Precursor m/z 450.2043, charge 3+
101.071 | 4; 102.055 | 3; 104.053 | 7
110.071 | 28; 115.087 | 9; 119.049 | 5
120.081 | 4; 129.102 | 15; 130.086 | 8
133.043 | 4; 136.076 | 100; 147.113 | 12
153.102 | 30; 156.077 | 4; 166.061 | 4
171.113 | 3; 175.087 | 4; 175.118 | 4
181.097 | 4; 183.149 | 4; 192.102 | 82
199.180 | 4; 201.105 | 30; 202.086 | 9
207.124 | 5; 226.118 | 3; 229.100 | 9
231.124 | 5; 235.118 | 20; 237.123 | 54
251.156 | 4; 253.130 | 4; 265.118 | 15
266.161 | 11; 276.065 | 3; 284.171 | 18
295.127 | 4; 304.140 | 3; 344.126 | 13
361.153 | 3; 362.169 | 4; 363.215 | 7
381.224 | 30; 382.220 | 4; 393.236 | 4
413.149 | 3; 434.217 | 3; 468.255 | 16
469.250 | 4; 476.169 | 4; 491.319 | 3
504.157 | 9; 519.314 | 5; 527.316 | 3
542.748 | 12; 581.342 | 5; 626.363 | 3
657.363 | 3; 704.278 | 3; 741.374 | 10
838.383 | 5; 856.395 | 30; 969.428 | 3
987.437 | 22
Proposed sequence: YTPMDC[Carbamidomethyl]ISPHK
Match confidence: high, 99%
Chemical formula: C58H89N15O18S2; Intensity explained: 68%; Measured neutral mass: 1347.591 Da
Fragment matches: 104.053 [M immonium], 110.071 [H immonium], 129.102 [y1-H2O], 130.086 [y1-NH3], 133.043 [C(cam) immonium], 136.076 [Y immonium], 147.113 [y1], 201.105 [int(PM-CO)], 207.124 [int(PH-CO)], 226.118 [y4-NH3++], 229.100 [int(PM)], 235.118 [int(PH)], 237.123 [a2], 265.118 [b2], 266.161 [y2-H2O], 276.065 [int(DC[Carbamidomethyl])], 284.171 [y2], 344.126 [int(PMD)], 361.153 [int(C[Carbamidomethyl]IS)], 362.169 [b3], 363.215 [y3-H2O], 381.224 [y3], 468.255 [y4], 504.157 [int(PMDC[Carbamidomethyl])], 542.748 [y9++], 581.342 [y5], 704.278 [int(PMDC[Carbamidomethyl]IS)], 741.374 [y6], 838.383 [y7-H2O], 856.395 [y7], 969.428 [y8-H2O], 987.437 [y8]

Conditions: Enzymatic digestion was performed using trypsin. Instrument = Orbitrap Exploris 480.